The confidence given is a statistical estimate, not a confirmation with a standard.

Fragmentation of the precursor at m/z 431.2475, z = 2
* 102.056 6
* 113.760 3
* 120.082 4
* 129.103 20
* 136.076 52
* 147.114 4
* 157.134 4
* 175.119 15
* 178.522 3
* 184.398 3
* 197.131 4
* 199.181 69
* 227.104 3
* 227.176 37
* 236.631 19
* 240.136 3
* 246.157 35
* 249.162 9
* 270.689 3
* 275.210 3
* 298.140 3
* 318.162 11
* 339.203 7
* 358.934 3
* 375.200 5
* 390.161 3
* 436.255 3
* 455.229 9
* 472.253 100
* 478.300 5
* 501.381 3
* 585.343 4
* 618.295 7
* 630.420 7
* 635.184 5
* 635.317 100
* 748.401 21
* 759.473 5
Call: LLYPEAR
Confidence: high
Runners-up: none close
Formula: C40H64N10O11
Theoretical neutral mass: 860.4756 Da
Share of listed intensity explained: 82%
Bond coverage: 6 of 6
Order not fixed by the main ion series: none
Assignments: [(102.056, "imm. E"), (136.076, "imm. Y"), (175.119, "y1"), (199.181, "a2"), (227.104, "int(PE)"), (227.176, "b2"), (236.631, "y4(2+)"), (246.157, "y2"), (298.140, "int(PEA)"), (318.162, "y5(2+)"), (375.200, "y3"), (455.229, "y4-NH3"), (472.253, "y4"), (618.295, "y5-NH3"), (635.317, "y5"), (748.401, "y6")]

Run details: Organism(s): Desulfofundulus sp. TPOSR. Sample conditions: strain: TPOSR (DSM 110707); genome: GCF_011393055.1; material: cells; treatment: lactate (20 mM) as electron donor; time: mid-exponential phase. Proteolysis was carried out with trypsin. Measured on Orbitrap Exploris 480 (HCD).